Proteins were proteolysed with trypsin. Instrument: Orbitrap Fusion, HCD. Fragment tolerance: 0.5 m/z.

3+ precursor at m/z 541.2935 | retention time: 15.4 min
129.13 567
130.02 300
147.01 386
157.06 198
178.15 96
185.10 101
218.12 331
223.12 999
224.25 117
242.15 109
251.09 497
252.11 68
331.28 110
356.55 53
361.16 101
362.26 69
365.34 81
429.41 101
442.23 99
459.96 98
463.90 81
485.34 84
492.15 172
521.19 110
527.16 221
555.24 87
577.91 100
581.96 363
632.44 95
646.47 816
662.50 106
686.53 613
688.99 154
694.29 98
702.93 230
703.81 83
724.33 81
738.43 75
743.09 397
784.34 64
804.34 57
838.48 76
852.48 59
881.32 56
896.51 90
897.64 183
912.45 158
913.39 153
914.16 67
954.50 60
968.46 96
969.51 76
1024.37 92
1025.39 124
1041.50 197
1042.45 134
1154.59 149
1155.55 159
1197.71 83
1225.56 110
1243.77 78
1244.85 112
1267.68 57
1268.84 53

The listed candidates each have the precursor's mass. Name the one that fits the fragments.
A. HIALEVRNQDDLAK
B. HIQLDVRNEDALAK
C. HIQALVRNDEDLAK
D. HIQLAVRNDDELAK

D, namely HIQLAVRNDDELAK. The matched b and y ions number 10 for A, 11 for B, 12 for C and 15 for D.

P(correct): 0.99
Fragment assignments: 223.12 a2; 646.47 b11++; 686.53 y12++; 129.13 y1-H2O; 251.09 b2; 743.09 y13++; 147.01 y1; 581.96 b10++; 218.12 y2; 702.93 b12++; 492.15 b4; 521.19 y9-H2O++; 331.28 y3; 662.50 b6; 361.16 b3-H2O; 442.23 y4-H2O; 1243.77 y11; 738.43 b13++; 804.34 y7